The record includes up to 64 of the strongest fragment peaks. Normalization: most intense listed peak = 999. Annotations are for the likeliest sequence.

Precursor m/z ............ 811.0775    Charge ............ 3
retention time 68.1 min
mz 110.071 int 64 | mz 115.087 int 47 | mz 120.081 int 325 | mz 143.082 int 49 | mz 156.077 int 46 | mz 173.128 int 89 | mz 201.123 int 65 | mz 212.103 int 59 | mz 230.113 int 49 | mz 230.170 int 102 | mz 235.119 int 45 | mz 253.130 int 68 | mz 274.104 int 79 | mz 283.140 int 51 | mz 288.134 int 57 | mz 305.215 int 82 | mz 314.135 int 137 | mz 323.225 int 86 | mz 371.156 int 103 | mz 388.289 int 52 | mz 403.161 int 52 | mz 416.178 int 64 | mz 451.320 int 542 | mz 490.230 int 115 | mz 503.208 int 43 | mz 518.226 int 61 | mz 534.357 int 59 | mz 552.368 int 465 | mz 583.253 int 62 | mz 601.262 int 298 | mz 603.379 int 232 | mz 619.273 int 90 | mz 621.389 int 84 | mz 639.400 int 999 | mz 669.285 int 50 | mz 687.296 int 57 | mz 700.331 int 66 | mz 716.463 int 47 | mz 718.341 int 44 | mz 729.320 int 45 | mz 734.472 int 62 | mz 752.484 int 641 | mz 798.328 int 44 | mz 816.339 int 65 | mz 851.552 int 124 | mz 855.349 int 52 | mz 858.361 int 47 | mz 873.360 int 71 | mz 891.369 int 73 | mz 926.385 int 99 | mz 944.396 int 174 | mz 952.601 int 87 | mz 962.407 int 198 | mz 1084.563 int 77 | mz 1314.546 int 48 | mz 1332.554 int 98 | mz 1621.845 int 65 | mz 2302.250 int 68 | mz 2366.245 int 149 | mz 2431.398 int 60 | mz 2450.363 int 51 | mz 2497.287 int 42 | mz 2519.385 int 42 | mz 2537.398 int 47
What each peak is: 451.320 (y1+ +K(+304.21)), 552.368 (y2+ +T), 639.400 (y3+ +S), 752.484 (y4+ +L), 851.552 (y5+ +V), 952.601 (y6+ +T), 143.082 (b2+ +AA), 230.113 (b3+ +S), 416.178 (b5+ +AD), 503.208 (b6+ +S), 891.369 (b10+), 962.407 (b11+ +A), 1332.554 (b15+), 534.357 (y2-H2O+), 621.389 (y3-H2O+), 734.472 (y4-H2O+), 212.103 (b3-H2O+), 283.140 (b4-H2O+), 687.296 (b8-H2O+), 816.339 (b9-H2O+), 873.360 (b10-H2O+), 944.396 (b11-H2O+), 1314.546 (b15-H2O+), 115.087 (a2+), 173.128 (int. TV-CO), 201.123 (int. TV), 274.104 (int. SAD), 314.135 (int. PTD), 371.156 (int. PTDG), 518.226 (int. PTDGF), 619.273 (int. PTDGFT), 120.081 (imm F), 305.215 (tag ion)
Plausible peptides:
1. AASADSTTEGAPTDGFTVLSTK(+304.21) - confident
Monoisotopic mass: 2430.2087 Da
Precursor mass error: +0.8 ppm
Matched intensity: 69%
Cleavages seen: 13 of 21
Source protein: Core histone macro-H2A.1 (Macroh2a1, Q02874)
Location: 167-188
Precursor neutral mass: 2430.211 Da
Residues the ladder does not order: A4-D5, T7-G10, P12-G15

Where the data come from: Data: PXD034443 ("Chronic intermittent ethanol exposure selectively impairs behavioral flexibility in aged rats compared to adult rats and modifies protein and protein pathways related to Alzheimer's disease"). Sample species: Rattus norvegicus. The sample: material: hippocampus; time: young adult (8 weeks old at start); tmt mix: ethanol gavage and water gavage rats; fraction: 16. The peptides come from proteins digested with trypsin. Mass spectrometer used: Q Exactive HF.